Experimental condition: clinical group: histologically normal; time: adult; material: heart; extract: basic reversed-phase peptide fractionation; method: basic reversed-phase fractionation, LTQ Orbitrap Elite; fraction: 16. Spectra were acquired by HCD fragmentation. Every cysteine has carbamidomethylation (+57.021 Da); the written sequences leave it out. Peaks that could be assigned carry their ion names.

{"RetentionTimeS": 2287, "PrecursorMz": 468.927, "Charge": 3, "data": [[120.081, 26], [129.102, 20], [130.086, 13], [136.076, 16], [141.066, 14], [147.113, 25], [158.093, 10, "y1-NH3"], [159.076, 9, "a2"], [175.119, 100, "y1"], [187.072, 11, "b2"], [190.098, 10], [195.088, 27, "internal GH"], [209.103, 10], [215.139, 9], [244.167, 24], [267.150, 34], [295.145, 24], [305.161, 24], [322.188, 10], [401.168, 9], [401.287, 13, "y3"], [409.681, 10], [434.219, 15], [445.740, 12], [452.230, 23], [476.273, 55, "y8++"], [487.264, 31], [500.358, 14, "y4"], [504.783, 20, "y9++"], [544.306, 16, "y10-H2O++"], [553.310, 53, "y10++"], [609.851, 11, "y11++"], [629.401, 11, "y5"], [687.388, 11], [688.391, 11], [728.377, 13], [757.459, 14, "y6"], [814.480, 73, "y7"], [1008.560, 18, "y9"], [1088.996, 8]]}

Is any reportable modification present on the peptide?
No, there is none to report.

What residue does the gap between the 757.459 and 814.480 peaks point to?
Delta = 57.021; match: glycine (G) (residue mass 57.021).

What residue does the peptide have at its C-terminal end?
The residue is arginine (R).

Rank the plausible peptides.
ADIPGHGQEVLIR
Chance of being right: 99%

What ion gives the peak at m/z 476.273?
Ion y8++ is the peak at m/z 476.273: the last 8 residues (HGQEVLIR), charge 2+.

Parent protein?
Myoglobin (MB, P02144), residues 20 to 32.